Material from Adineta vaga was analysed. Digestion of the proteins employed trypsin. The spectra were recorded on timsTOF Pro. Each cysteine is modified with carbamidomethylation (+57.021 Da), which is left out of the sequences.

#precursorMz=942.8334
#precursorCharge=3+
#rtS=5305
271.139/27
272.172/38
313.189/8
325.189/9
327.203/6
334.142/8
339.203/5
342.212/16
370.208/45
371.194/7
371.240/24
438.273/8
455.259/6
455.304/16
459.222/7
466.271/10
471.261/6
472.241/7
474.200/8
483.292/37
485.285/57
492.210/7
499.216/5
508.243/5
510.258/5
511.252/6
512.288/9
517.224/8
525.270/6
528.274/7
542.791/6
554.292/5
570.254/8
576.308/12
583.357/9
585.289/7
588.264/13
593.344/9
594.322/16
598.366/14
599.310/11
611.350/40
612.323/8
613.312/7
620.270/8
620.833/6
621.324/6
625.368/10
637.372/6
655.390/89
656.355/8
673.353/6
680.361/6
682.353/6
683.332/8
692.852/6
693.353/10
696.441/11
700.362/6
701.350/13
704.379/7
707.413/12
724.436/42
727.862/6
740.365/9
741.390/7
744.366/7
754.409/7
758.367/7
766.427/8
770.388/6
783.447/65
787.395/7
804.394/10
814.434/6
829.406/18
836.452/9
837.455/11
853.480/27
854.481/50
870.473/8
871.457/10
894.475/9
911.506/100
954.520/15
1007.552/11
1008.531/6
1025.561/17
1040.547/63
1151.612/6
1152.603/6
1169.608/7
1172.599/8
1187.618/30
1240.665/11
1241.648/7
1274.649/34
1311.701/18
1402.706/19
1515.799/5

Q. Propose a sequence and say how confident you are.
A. GVNVIQLETASGAAIQSFEGAQGINVPR
Est. probability: 0.99

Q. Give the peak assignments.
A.
272.17 → y2
371.24 → y3
485.29 → y4
598.37 → y5
655.39 → y6
783.45 → y7
854.48 → y8
911.51 → y9
1040.55 → y10
1187.62 → y11
1274.65 → y12
1402.71 → y13
1515.80 → y14
1172.60 → y23^2
271.14 → b3
370.21 → b4
483.29 → b5
611.35 → b6
724.44 → b7
853.48 → b8
954.52 → b9
1025.56 → b10
1169.61 → b12
1240.67 → b13
1311.70 → b14
766.43 → y7-NH3
837.46 → y8-NH3
894.48 → y9-NH3
692.85 → y13-H2O^2
466.27 → b5-NH3
593.34 → b6-H2O
707.41 → b7-NH3
836.45 → b8-NH3
1007.55 → b10-H2O
1008.53 → b10-NH3
1151.61 → b12-H2O
1152.60 → b12-NH3
342.21 → a4
583.36 → a6
696.44 → a7
313.19 → VNV internal
327.20 → NVI internal
334.14 → FEG internal
371.19 → QLE internal
455.26 → NVIQ internal
472.24 → QLET internal
492.21 → QSFE internal